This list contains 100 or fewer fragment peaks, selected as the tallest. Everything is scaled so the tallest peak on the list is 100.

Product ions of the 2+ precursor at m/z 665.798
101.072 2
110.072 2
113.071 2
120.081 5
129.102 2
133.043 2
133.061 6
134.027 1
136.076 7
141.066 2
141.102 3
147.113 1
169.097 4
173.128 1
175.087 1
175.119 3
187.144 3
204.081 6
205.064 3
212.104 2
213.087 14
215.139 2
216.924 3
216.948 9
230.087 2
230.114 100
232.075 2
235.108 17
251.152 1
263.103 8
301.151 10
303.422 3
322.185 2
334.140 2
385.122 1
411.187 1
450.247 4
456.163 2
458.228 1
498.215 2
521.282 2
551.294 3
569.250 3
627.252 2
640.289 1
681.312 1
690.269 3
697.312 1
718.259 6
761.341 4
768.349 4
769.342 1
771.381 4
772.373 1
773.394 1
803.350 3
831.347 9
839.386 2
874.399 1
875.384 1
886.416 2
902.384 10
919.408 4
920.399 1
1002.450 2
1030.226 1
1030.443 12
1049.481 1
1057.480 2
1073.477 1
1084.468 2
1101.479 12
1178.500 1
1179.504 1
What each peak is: 230.114 [y2], 235.108 [a2], 213.087 [y2-NH3], 1030.443 [b9], 1101.479 [b10], 902.384 [b8], 301.151 [y3], 831.347 [b7], 263.103 [b2], 133.061 [y1], 718.259 [b6], 120.081 [immonium F], 169.097 [internal-AP], 450.247 [internal-HLAQ], 803.350 [a7], 690.269 [a6], 141.102 [internal-AP-CO], 212.104 [y2-H2O], 334.140 [b3], 133.043 [immonium C(cam)], 101.072 [immonium Q], 110.072 [immonium H], 456.163 [internal-ASC(+57.02)H], 1002.450 [a9], 322.185 [internal-HLA], 498.215 [internal-SC(+57.02)HL], 251.152 [internal-HL], 1073.477 [a10]
Hits: {"DFASC(+57.02)HLAQAPN": 0.99}
Modifications: carbamidomethylation on C5
Molecular formula: C56H83N17O19S
Backbone bonds with an ion: 8 of 11
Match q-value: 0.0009
Precursor neutral mass: 1329.581 Da

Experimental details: Species in the dataset: Homo sapiens and Mus musculus. Digestion protease: trypsin. Frag. method: HCD.